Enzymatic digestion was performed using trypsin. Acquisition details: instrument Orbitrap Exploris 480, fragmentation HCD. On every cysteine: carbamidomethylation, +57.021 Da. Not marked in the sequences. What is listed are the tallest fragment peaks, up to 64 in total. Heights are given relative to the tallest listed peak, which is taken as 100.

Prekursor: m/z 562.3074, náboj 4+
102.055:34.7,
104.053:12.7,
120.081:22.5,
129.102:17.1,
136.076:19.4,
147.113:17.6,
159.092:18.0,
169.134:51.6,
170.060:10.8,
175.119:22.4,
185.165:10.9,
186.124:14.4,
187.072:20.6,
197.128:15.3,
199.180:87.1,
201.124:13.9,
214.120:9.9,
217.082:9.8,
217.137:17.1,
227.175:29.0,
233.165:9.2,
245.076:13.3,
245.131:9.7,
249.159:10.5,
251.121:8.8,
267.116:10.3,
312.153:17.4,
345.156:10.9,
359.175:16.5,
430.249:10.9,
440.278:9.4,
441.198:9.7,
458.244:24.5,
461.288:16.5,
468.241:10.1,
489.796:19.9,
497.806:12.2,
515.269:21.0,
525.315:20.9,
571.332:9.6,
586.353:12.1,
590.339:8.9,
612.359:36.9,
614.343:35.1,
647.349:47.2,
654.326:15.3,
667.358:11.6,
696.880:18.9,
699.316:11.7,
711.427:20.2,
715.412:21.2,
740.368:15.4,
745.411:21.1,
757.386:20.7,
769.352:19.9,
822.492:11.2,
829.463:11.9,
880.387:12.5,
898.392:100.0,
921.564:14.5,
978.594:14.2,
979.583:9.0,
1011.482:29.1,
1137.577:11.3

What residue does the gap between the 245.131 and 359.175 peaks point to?
The match is asparagine (N): gap 114.044, residue mass 114.043.

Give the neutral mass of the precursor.
The value is 2245.200 Da, the product of (m/z − 1.00728) and 4.

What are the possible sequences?
IMNVIGEPVDEAGPLVTAHKR
Match probability: 99%

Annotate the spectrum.
102.055,imm(E)
104.053,imm(M)
175.119,y1+
217.137,a2+
245.131,b2+
312.153,internal PVD
359.175,b3+
430.249,a4+
440.278,y3+
441.198,internal EPVD
458.244,b4+
461.288,y8++
489.796,y9++
525.315,y10++
571.332,b5+
612.359,y5+
647.349,y12++
696.880,y13++
711.427,y6+
740.368,b7-NH3+
745.411,y14++
757.386,b7+
921.564,y8+
978.594,y9+
Probably co-isolated: LLEDWGYTK (2+, m/z 562.78): y1+ 147.113, b2+ 227.175, y5+ 654.326, y6+ 769.352, y7+ 898.392, y8+ 1011.482